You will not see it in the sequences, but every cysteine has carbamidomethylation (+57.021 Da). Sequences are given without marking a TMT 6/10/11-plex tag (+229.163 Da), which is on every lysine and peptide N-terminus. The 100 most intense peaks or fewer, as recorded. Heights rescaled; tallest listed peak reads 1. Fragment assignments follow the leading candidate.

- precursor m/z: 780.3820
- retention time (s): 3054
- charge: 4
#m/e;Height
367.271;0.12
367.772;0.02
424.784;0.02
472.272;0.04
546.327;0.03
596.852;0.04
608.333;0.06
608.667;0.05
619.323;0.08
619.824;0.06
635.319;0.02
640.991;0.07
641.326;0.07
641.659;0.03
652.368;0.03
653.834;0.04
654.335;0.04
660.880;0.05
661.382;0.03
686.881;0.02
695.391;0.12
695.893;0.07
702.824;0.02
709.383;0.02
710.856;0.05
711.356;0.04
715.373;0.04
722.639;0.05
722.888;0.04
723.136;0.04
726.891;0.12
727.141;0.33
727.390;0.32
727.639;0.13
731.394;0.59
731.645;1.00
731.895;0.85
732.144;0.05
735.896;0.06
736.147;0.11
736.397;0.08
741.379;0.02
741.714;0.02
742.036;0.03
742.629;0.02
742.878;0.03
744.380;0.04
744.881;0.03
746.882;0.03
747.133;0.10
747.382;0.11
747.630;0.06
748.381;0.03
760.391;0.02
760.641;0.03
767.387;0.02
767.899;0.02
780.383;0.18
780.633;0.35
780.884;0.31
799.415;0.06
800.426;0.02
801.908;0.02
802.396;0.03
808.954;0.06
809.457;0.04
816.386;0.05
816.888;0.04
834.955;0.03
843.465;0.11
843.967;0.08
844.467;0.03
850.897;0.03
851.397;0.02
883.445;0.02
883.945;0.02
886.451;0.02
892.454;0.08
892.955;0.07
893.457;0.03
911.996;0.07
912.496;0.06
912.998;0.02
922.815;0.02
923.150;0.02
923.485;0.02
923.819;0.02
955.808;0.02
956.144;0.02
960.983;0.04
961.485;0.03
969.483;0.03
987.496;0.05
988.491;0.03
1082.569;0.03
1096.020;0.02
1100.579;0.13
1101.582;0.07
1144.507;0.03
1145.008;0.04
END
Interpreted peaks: 367.271 [y2++] | 367.772 [y2++ isotope] | 424.784 [y3++] | 472.272 [b2+] | 546.327 [y5++] | 596.852 [y6++] | 619.323 [b9++] | 619.824 [b9++ isotope] | 652.368 [b4-H2O+] | 653.834 [b10-H3PO4++] | 654.335 [b10-H3PO4++ isotope] | 660.880 [y7++] | 661.382 [y7++ isotope] | 695.391 [y8-H3PO4++] | 695.893 [y8-H3PO4++ isotope] | 702.824 [b10++] | 710.856 [b11-H3PO4++] | 711.356 [b11-H3PO4++ isotope] | 744.380 [y8++] | 744.881 [y8++ isotope] | 780.383 [p++++] | 780.633 [p++++ isotope] | 780.884 [p++++ 2nd isotope] | 799.415 [b5+] | 808.954 [y10-H3PO4++] | 809.457 [y10-H3PO4++ isotope] | 816.386 [b12++] | 816.888 [b12++ isotope] | 850.897 [b13-H3PO4++] | 851.397 [b13-H3PO4++ isotope] | 886.451 [b6+] | 892.454 [y11-H3PO4++] | 892.955 [y11-H3PO4++ isotope] | 893.457 [y11-H3PO4++ 2nd isotope] | 960.983 [y12-H3PO4++] | 961.485 [y12-H3PO4++ isotope] | 969.483 [b7-H2O+] | 987.496 [b7+] | 988.491 [b7+ isotope] | 1082.569 [b8-H2O+] | 1100.579 [b8+] | 1101.582 [b8+ isotope] | 1144.507 [b18-H3PO4++] | 1145.008 [b18-H3PO4++ isotope]
Ranked matches:
1. NQPTESTLHS(+79.97)NLS(+79.97)QTNEDKK | 0.98
Mods: phosphorylation on S10 and phosphorylation on S13
Molecular formula: C116[13C]12H213N32[15N]3O50P2
Error: -0.0 ppm
Cleavages seen: 13 of 19
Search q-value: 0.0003
Protein match: Major facilitator superfamily domain-containing protein, putative (PF3D7_1440800, Q8IL62)
Protein's organism: Plasmodium falciparum
Precursor neutral mass: 3117.499 Da
Stretches of unproven order: N1-Q2, P3-E5, N11-L12, N16-E17

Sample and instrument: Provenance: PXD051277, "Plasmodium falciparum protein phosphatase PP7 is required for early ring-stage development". Origin (species): Plasmodium falciparum 3D7. Recorded for this sample: strain: 3D7 DiCre PP7-HA:loxP; material: schizonts (saponin-lysed parasite pellet); medium: RPMI 1640 with Albumax II in human erythrocytes; extract: SMOAC phosphopeptide enrichment, basic reversed-phase fractionation; tmt channels: vehicle (DMSO) vs rapamycin-induced PP7 disruption, 5 each; fraction: fraction 4. Digestion was done with trypsin. Fragmentation: CID; instrument: Orbitrap Eclipse.